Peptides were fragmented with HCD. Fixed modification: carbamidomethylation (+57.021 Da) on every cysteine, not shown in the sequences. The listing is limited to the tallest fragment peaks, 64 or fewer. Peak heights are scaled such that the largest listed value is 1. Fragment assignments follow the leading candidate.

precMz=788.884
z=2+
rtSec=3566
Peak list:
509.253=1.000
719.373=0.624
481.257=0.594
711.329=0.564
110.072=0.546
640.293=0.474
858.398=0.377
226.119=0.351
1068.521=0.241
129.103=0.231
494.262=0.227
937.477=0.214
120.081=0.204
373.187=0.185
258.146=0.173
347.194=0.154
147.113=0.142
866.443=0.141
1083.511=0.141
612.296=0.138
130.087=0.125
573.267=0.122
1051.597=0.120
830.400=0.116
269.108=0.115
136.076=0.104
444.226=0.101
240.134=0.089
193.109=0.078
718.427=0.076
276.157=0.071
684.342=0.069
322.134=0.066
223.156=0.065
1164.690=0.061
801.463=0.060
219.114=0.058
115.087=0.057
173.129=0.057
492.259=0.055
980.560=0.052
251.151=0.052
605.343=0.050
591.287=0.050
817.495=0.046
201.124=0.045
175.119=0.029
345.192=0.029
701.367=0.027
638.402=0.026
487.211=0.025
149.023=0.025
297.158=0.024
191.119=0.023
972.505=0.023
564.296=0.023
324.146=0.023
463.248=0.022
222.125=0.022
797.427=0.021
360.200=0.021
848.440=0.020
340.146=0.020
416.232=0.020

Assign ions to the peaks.
147.113 -> y1 | 276.157 -> y2 | 347.194 -> y3 | 494.262 -> y4 | 719.373 -> y6 | 866.443 -> y7 | 937.477 -> y8 | 1068.521 -> y9 | 509.253 -> b4 | 640.293 -> b5 | 711.329 -> b6 | 858.398 -> b7 | 1083.511 -> b9 | 129.103 -> y1-H2O | 130.087 -> y1-NH3 | 258.146 -> y2-H2O | 701.367 -> y6-H2O | 848.440 -> y7-H2O | 481.257 -> a4 | 612.296 -> a5 | 830.400 -> a7 | 191.119 -> AF-CO internal | 219.114 -> AF internal | 223.156 -> LH-CO internal | 226.119 -> PQ internal | 251.151 -> LH internal | 269.108 -> HM internal | 340.146 -> HMA internal | 373.187 -> FPQ internal | 444.226 -> AFPQ internal | 487.211 -> HMAF internal | 573.267 -> PQFAE internal | 110.072 -> Imm-H | 120.081 -> Imm-F

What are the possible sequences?
#1 [-17.0265]-QFLHMAFPQFAEK - 99%

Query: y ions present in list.
y1, y2, y3, y4, y6, y7, y8 and y9.

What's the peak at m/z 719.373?
The peak at m/z 719.373 belongs to y6, i.e. the last 6 residues (PQFAEK), charge 1+.